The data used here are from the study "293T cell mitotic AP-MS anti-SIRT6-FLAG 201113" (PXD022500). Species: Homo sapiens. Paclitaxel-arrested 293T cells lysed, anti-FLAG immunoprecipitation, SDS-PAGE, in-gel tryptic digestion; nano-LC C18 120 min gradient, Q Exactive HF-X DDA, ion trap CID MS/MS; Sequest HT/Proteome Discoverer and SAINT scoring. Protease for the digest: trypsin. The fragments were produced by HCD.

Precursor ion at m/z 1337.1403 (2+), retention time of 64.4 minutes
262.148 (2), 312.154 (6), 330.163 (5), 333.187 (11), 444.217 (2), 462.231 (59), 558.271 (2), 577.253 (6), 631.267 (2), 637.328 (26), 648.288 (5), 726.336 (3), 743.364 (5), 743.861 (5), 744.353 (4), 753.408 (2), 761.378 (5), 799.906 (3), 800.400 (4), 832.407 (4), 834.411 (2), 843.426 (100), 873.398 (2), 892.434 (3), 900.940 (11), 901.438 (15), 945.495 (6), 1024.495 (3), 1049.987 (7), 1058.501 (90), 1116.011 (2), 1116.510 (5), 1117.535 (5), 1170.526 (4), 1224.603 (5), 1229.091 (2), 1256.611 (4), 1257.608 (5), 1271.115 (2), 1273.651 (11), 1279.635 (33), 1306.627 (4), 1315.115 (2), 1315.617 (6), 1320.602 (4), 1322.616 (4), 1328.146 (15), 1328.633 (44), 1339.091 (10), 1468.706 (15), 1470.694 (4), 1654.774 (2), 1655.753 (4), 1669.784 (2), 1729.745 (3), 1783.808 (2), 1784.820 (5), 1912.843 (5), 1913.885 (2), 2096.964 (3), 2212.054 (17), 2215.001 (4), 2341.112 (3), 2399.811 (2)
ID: DTILDWEDSLPDRD(+57.02)LALADEASR
Posterior probability: 90%
Formula: C113H177N31O44
Calculated mass: 2672.2566 Da
Backbone bonds with an ion: 20 of 22
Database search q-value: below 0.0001
Protein match: NAD-dependent protein deacylase sirtuin-6 (SIRT6, Q8N6T7)
Taxon: Homo sapiens
Observed mass: 2672.266 Da
Order not fixed by the main ion series: P11-D12, S22-R23
Interpreted peaks: y2 (262.148), b3-H2O (312.154), b3 (330.163), y3 (333.187), y4-H2O (444.217), y4 (462.231), b5 (558.271), y5 (577.253), y6-NH3 (631.267), y11²⁺ (637.328), y6 (648.288), b6-H2O (726.336), y13²⁺ (743.364), y13²⁺ isotope (743.861), b6 (744.353), y7 (761.378), y14²⁺ (799.906), y8 (832.407), y15-H2O²⁺ (834.411), y15²⁺ (843.426), b7 (873.398), y16-NH3²⁺ (892.434), y16²⁺ (900.940), y16²⁺ isotope (901.438), y9 (945.495), y18-NH3²⁺ (1049.987), y18²⁺ (1058.501), y19²⁺ (1116.011), y19²⁺ isotope (1116.510), y10 (1117.535), b10-H2O (1170.526), y21²⁺ (1229.091), y11-NH3 (1256.611), y11-NH3 isotope (1257.608), y22-NH3²⁺ (1271.115), y11 (1273.651), y22²⁺ (1279.635), prec-H2O²⁺ (1328.146), prec-NH3²⁺ (1328.633), y13-NH3 (1468.706), b19 (2212.054), b20 (2341.112)